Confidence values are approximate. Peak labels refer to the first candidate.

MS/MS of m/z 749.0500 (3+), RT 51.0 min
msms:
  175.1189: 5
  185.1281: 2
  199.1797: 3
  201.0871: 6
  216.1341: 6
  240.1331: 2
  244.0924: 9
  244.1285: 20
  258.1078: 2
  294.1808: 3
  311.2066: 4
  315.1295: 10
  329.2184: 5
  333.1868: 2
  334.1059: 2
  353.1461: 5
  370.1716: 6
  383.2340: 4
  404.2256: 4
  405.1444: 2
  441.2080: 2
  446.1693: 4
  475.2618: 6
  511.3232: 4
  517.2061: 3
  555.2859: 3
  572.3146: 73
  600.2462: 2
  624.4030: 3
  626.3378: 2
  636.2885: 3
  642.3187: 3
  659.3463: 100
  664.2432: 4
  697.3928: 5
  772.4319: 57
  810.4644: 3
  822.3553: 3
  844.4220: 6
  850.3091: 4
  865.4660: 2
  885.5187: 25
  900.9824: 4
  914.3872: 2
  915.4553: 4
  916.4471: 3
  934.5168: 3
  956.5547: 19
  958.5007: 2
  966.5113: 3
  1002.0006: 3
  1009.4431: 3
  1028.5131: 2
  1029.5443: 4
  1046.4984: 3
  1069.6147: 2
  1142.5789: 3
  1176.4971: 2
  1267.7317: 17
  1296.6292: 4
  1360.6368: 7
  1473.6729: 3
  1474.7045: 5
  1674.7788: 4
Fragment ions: 175.1189 = y1, 185.1281 = internal LA, 201.0871 = internal EA, 240.1331 = internal PAA, 244.0924 = b3, 258.1078 = internal GEA, 315.1295 = b4, 333.1868 = y3, 334.1059 = internal M[Oxidation]GE, 404.2256 = y4, 405.1444 = internal AM[Oxidation]GE, 446.1693 = b5, 475.2618 = y5, 517.2061 = b6, 555.2859 = y6-NH3, 572.3146 = y6, 600.2462 = b7-CH4SO, 636.2885 = b13-H2O²⁺, 642.3187 = y7-NH3, 659.3463 = y7, 664.2432 = b7, 772.4319 = y8, 850.3091 = b9, 885.5187 = y9, 956.5547 = y10, 1176.4971 = b12, 1267.7317 = y13, 1296.6292 = b14-CH4SO, 1360.6368 = b14
Ranked matches:
  GGEAMAM[Oxidation]GEKPTLALISPAASAR - 98%
PTMs: oxidation on M7
Elemental formula: C94H161N27O32S2
Theoretical neutral mass: 2244.1242 Da
Matched intensity: 73%
Cleavages seen: 17 of 22
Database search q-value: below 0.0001
Protein: Phosphoribosylformylglycinamidine synthase (SMACR_03769, A0A8S8ZIR4)
Protein's organism: Sordaria macrospora

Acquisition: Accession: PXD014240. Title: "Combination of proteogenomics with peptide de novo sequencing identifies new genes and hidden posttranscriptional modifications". Source species: Sordaria macrospora. The sample was digested using trypsin.